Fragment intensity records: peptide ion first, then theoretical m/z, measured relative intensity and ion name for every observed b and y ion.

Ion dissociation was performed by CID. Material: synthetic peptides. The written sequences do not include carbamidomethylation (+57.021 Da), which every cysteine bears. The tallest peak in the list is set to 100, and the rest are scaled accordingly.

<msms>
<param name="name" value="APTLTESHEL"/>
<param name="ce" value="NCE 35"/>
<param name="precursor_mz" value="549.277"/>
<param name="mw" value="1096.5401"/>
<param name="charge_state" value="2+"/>
<mzs>169.097 261.145 270.145 358.167 383.229 398.203 414.709 419.209 465.232 483.730 485.235 513.759 613.319 614.278 700.351 715.326 828.410 837.410 929.457 966.453 1026.510</mzs>
<intensities>5 2 12 1 17 6 1 5 12 79 27 99 10 29 2 100 33 15 47 4 2</intensities>
<ion>"b2" "y2" "b3" "y6++" "b4" "y3" "y7++" "b8++" "y8++" "b9++" "y4" "y9++" "b6" "y5" "b7" "y6" "y7" "b8" "y8" "b9" "y9"</ion>
</msms>

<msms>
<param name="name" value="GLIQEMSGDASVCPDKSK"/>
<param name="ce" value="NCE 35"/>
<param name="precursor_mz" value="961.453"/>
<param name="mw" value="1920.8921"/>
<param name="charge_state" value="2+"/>
<mzs>284.197 362.240 412.255 477.267 496.247 541.298 553.761 574.320 582.272 672.339 691.308 734.350 759.371 816.392 819.859 833.419 844.885 876.401 920.451 931.419 991.488 1002.456 1089.488 1106.515 1163.536 1188.557 1250.568 1348.587 1381.609 1445.640 1510.651 1560.667 1638.710 1688.762 1775.794</mzs>
<intensities>1 21 3 8 6 19 2 59 4 20 5 68 58 8 7 23 6 43 40 45 100 11 7 13 42 16 52 17 49 1 20 8 4 5 4</intensities>
<ion>"b3" "y3" "b4" "y4" "y9++" "b5" "y10++" "y5" "y11++" "b6" "y13++" "y6" "b7" "b8" "y15++" "y7" "b16++" "y16++" "y8" "b9" "y9" "b10" "b11" "y10" "y11" "b12" "y12" "b13" "y13" "b14" "y14" "b15" "y15" "b16" "b17"</ion>
</msms>

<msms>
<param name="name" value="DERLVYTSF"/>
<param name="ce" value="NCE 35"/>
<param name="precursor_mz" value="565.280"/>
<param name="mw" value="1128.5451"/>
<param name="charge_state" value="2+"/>
<mzs>166.086 245.077 253.118 354.166 401.178 439.224 443.245 482.740 514.262 517.229 613.330 616.298 729.382 776.394 877.441 885.483 964.473</mzs>
<intensities>8 1 35 26 4 4 1 36 8 78 100 5 3 56 54 4 42</intensities>
<ion>"y1" "b2" "y2" "y3" "b3" "b7++" "y7++" "b8++" "b4" "y4" "b5" "y5" "y6" "b6" "b7" "y7" "b8"</ion>
</msms>

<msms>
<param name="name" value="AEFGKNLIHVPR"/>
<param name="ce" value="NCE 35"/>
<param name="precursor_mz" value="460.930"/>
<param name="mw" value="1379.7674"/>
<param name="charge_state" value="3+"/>
<mzs>136.589 175.119 186.124 201.087 254.653 267.140 272.172 311.195 324.161 348.155 367.737 371.240 380.703 405.177 424.759 437.245 505.775 508.299 517.317 533.272 555.309 590.851 603.835 621.383 647.315 655.372 734.467 760.399 848.510 873.483 976.605 1010.542 1109.610</mzs>
<intensities>1 2 1 11 23 1 11 2 1 1 3 17 3 1 3 7 8 49 17 1 3 100 1 4 2 4 1 16 2 7 1 1 1</intensities>
<ion>"y2++" "y1" "y3++" "b2" "y4++" "b5++" "y2" "y5++" "b6++" "b3" "y6++" "y3" "b7++" "b4" "y7++" "b8++" "b9++" "y4" "y9++" "b5" "b10++" "y10++" "b11++" "y5" "b6" "y11++" "y6" "b7" "y7" "b8" "y8" "b9" "b10"</ion>
</msms>

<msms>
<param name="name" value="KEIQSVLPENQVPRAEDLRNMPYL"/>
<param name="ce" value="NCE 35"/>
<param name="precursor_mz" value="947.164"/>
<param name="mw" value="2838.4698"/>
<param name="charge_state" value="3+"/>
<mzs>295.165 343.198 371.229 392.218 397.205 448.266 499.287 511.260 523.258 586.320 611.300 637.301 683.372 685.388 689.351 737.877 787.411 793.403 798.472 845.468 851.441 895.525 906.487 909.989 967.503 972.983 1021.510 1021.514 1024.567 1078.052 1102.095 1127.586 1138.610 1150.556 1171.102 1221.593 1224.637 1235.131 1266.669 1291.673 1354.695 1356.195 1365.737 1377.694 1462.790 1474.747 1573.816 1618.891 1689.928 1701.874 1815.917 1818.971 1933.998</mzs>
<intensities>1 1 3 2 1 1 2 1 2 2 2 2 1 15 2 5 7 3 17 4 4 3 62 16 28 2 100 100 5 31 3 25 3 2 58 2 2 31 1 36 2 26 3 1 1 1 1 1 1 1 1 1 1</intensities>
<ion>"y2" "b6++" "b3" "y3" "y6++" "b8++" "b4" "y8++" "y4" "b5" "y10++" "y5" "b12++" "b6" "y11++" "y12++" "y13++" "y6" "b7" "b15++" "y14++" "b8" "y7" "b16++" "b17++" "y16++" "y17++" "y8" "b9" "y18++" "b19++" "y19++" "b10" "y9" "y20++" "y10" "b21++" "y21++" "b11" "y22++" "b23++" "y23++" "b12" "y11" "b13" "y12" "y13" "b14" "b15" "y14" "y15" "b16" "b17"</ion>
</msms>

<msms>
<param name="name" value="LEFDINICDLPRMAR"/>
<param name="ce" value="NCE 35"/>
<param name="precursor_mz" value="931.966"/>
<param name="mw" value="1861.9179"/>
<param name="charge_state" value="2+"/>
<mzs>377.197 390.202 505.229 533.298 566.292 618.313 623.313 630.350 679.855 732.356 737.369 743.435 809.392 810.903 844.910 845.440 858.461 875.424 1005.471 1018.492 1120.498 1131.576 1233.582 1245.619 1358.703 1473.730 1486.736 1617.776 1620.798 1688.813</mzs>
<intensities>3 1 5 2 3 5 4 9 94 15 7 100 4 48 6 35 93 12 3 5 20 5 2 1 1 1 2 3 1 6</intensities>
<ion>"y3" "b3" "b4" "y4" "y9++" "b5" "y10++" "y5" "y11++" "b6" "y12++" "y6" "b13++" "y13++" "b14++" "b7" "y7" "y14++" "b8" "y8" "b9" "y9" "b10" "y10" "y11" "y12" "b12" "b13" "y13" "b14"</ion>
</msms>

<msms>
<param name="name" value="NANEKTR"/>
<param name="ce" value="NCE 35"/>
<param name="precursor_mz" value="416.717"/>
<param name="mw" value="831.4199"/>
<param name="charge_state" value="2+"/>
<mzs>175.119 186.087 267.156 276.167 279.138 300.130 324.177 359.696 404.262 429.173 533.304 557.268 647.347 658.315 718.384</mzs>
<intensities>29 26 6 33 1 9 80 79 45 19 37 4 100 13 9</intensities>
<ion>"y1" "b2" "y4++" "y2" "b5++" "b3" "y5++" "y6++" "y3" "b4" "y4" "b5" "y5" "b6" "y6"</ion>
</msms>

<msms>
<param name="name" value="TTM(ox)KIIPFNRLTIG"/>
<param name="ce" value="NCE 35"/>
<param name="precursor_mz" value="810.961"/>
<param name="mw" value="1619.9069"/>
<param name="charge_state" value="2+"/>
<mzs>290.171 350.138 403.255 459.264 478.233 559.356 572.348 591.317 609.837 636.395 666.379 673.399 704.401 709.913 716.903 760.437 773.445 801.454 820.468 917.520 948.522 1030.604 1062.565 1143.688 1218.666 1271.783 1331.750 1418.819 1432.798</mzs>
<intensities>1 1 1 1 6 2 24 17 3 5 5 2 37 11 19 3 28 8 2 100 1 46 1 20 1 3 1 1 1</intensities>
<ion>"y3" "b3" "y4" "y8++" "b4" "y5" "y10++" "b5" "b10++" "y11++" "b11++" "y6" "b6" "y12++" "b12++" "y13++" "b13++" "b7" "y7" "y8" "b8" "y9" "b9" "y10" "b10" "y11" "b11" "y12" "b12"</ion>
</msms>